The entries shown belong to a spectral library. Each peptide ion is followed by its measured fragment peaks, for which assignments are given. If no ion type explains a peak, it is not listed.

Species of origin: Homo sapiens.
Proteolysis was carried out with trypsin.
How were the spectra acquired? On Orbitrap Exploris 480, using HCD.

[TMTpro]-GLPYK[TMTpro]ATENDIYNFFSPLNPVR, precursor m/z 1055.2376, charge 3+
1. {120.081, 20} imm. F
2. {136.076, 15} imm. Y
3. {169.134, 13} int(PV-CO)
4. {175.119, 57} y1
5. {183.150, 9} int(LP-CO)
6. {197.129, 12} int(PV)
7. {211.145, 10} int(LP)
8. {305.215, 40} tag ion
9. {325.187, 14} int(PLN)
10. {334.242, 8} a1
11. {354.214, 31} y3-NH3
12. {362.236, 74} b1
13. {371.241, 44} y3
14. {412.219, 10} int(SPLN)
15. {447.325, 53} a2
16. {468.256, 27} y4-NH3
17. {475.320, 100} b2
18. {485.284, 15} y4
19. {584.374, 16} b5++
20. {619.892, 11} b6++
21. {678.395, 12} y6-NH3
22. {693.426, 11} int(PYK[TMTpro])
23. {695.420, 53} y6
24. {707.442, 14} a4
25. {734.937, 7} b8++
26. {735.438, 17} b4
27. {782.452, 47} y7
28. {849.471, 46} b10++
29. {906.014, 11} b11++
30. {929.520, 30} y8
31. {987.546, 7} b12++
32. {1044.567, 11} b13++
33. {1076.590, 25} y9
34. {1173.610, 10} y10-NH3
35. {1190.633, 37} y10
36. {1336.698, 12} y20-NH3++
37. {1345.200, 7} y20++
38. {1345.703, 15} y20++ isotope
39. {1353.696, 50} y11
40. {1466.780, 61} y12
41. {1581.804, 13} y13
42. {1695.849, 17} y14
43. {1824.902, 14} y15
44. {1925.942, 13} y16
45. {1996.987, 12} y17
46. {1997.985, 16} y17 isotope
Conf.: confident

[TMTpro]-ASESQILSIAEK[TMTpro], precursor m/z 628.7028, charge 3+
1. {173.129, 15} int(LS-CO)
2. {183.113, 3} int(LS-H2O)
3. {198.088, 5} int(SQ-H2O)
4. {201.124, 15} int(LS)
5. {216.098, 12} int(SQ)
6. {305.215, 27} tag ion
7. {348.258, 4} a1
8. {376.252, 24} b1
9. {445.274, 7} b2-H2O
10. {451.320, 50} y1
11. {463.284, 18} b2
12. {562.351, 5} y2-H2O
13. {564.330, 4} a3
14. {580.362, 29} y2
15. {592.326, 50} b3
16. {651.400, 47} y3
17. {661.347, 17} b4-H2O
18. {679.358, 23} b4
19. {764.481, 5} y4
20. {779.423, 15} a5
21. {789.408, 19} b5-H2O
22. {807.417, 100} b5
23. {851.516, 13} y5
24. {892.503, 4} a6
25. {920.501, 20} b6
26. {1102.604, 12} b8-H2O
Conf.: confident